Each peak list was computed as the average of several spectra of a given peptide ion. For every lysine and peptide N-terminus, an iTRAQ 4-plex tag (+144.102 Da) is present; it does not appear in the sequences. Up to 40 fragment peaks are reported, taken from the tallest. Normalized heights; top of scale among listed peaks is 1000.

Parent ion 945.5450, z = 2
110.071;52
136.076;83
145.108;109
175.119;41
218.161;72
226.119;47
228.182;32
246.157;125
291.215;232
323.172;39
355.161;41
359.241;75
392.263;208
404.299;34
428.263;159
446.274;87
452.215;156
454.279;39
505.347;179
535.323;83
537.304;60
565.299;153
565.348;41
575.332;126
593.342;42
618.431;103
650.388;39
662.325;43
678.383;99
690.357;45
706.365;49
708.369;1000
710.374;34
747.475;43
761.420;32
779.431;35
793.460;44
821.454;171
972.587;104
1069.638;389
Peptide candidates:
#1 TISFDIPPQEILTK, 99%
Formula: C82[13C]6H144N18[15N]2O25; Residues the ladder does not order: P8-Q9
Ions assigned:
110.071;52 = ?
136.076;83 = ?
145.108;109 = cleaved tag
175.119;41 = ?
218.161;72 = a1
226.119;47 = internal PQ
228.182;32 = ?
246.157;125 = b1
291.215;232 = y1
323.172;39 = internal PPQ
355.161;41 = internal PQE
359.241;75 = b2
392.263;208 = y2
404.299;34 = ?
428.263;159 = b3-H2O
446.274;87 = b3
452.215;156 = internal PPQE
454.279;39 = ?
505.347;179 = y3
535.323;83 = y8²⁺
537.304;60 = ?
565.299;153 = internal PPQEI
565.348;41 = a4
575.332;126 = b4-H2O
593.342;42 = b4
618.431;103 = y4
650.388;39 = ?
662.325;43 = ?
678.383;99 = internal PPQEIL
690.357;45 = b5-H2O
706.365;49 = ?
708.369;1000 = b5
710.374;34 = ?
747.475;43 = y5
761.420;32 = ?
779.431;35 = ?
793.460;44 = a6
821.454;171 = b6
972.587;104 = y7
1069.638;389 = y8

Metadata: The sample under study is from Plasmodium falciparum. Fragmentation was carried out by HCD.